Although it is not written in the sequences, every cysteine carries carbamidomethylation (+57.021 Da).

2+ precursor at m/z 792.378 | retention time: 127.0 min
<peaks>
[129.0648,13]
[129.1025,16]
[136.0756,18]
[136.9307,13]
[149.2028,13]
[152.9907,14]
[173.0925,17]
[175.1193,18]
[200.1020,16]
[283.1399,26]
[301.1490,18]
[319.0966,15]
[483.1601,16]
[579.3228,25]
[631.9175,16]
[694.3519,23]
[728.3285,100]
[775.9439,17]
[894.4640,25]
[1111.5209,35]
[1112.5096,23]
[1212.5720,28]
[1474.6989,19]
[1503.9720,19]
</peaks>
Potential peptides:
#1 GAATATGCTVDIQYR, 0.99
PTMs: only the fixed ones | Calculated monoisotopic mass: 1582.7410 Da | Intensity explained: 48% | Bonds covered: 9 of 14 | Source protein: Peptidase M20 domain-containing protein 2 (TRIADDRAFT_23576, B3RVG5) | Protein positions: 267-281 | Neutral mass: 1582.741 Da
Peak identities:
<peaks>
[129.0648,13] b2
[129.1025,16] unknown
[136.0756,18] Imm-Y
[136.9307,13] unknown
[149.2028,13] unknown
[152.9907,14] unknown
[173.0925,17] internal-AT
[175.1193,18] y1
[200.1020,16] b3
[283.1399,26] b4-H2O
[301.1490,18] b4
[319.0966,15] unknown
[483.1601,16] unknown
[579.3228,25] y4
[631.9175,16] unknown
[694.3519,23] y5
[728.3285,100] unknown
[775.9439,17] unknown
[894.4640,25] y7
[1111.5209,35] y9
[1112.5096,23] unknown
[1212.5720,28] y10
[1474.6989,19] unknown
[1503.9720,19] unknown
</peaks>

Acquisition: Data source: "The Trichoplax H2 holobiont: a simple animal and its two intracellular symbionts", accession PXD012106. Species: Trichoplax sp. H2. Sample conditions: material: whole animals. The protein sample was treated with trypsin for digestion. Fragment spectra were generated by HCD and measured on Q Exactive.